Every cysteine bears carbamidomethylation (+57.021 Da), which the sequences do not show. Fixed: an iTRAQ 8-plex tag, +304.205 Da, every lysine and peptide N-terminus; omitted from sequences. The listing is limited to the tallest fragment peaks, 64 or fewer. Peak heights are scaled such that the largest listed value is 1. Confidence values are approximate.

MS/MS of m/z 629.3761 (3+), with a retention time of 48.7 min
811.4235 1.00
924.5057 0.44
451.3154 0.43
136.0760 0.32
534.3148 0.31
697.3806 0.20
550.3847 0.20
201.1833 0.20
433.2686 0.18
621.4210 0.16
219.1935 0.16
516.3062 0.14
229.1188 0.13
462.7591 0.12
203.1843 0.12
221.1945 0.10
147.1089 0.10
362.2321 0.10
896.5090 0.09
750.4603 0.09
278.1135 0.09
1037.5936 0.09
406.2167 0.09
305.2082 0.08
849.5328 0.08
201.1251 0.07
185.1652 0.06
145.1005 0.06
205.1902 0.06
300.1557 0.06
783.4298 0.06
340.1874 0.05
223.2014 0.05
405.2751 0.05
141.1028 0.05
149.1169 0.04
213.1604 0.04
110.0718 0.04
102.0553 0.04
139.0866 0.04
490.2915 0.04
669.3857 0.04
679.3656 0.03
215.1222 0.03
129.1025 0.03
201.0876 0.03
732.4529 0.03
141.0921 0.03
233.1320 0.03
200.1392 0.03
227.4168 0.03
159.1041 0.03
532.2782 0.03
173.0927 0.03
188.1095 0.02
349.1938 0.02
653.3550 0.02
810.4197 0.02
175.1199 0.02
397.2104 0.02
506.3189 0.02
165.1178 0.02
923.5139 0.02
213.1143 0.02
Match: GATYNIIVEAVK, 99%
Modified residues: only the fixed ones
Elemental formula: C72[13C]14H144N20[15N]2O24
Monoisotopic mass: 1885.1134 Da
Mass error: -3.7 ppm
Explained intensity: 71%
Cleavages seen: 11 of 11
Protein match: Fibronectin (FN1, A0A8C2PDG4)
Peak identities: {"y(1)": 451.32, "y(2)": 550.38, "y(3)": 621.42, "y(4)": 750.46, "y(5)": 849.53, "b(1)": 362.23, "b(2)": 433.27, "b(3)": 534.31, "b(4)": 697.38, "b(5)": 811.42, "b(6)": 924.51, "b(7)": 1037.59, "y(4)-H2O": 732.45, "b(3)-H2O": 516.31, "b(4)-H2O": 679.37, "a(2)": 405.28, "a(3)": 506.32, "a(4)": 669.39, "a(5)": 783.43, "a(6)": 896.51, "int. AT": 173.09, "int. IV-CO": 185.17, "int. EA": 201.09, "int. IV": 213.16, "int. VE": 229.12, "int. YN": 278.11, "int. VEA": 300.16, "Imm-E": 102.06, "Imm-Y": 136.08}

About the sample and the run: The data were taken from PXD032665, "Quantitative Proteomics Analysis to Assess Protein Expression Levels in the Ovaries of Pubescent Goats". Sample from Capra hircus. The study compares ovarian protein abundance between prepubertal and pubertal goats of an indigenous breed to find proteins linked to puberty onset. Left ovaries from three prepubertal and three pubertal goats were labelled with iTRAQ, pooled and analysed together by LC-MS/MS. Sample conditions: strain: Anhui white goat; material: ovary; itraq mix: prepubertal and pubertal ovaries. Cleaved with trypsin. Tandem mass spectra were obtained on Q Exactive HF.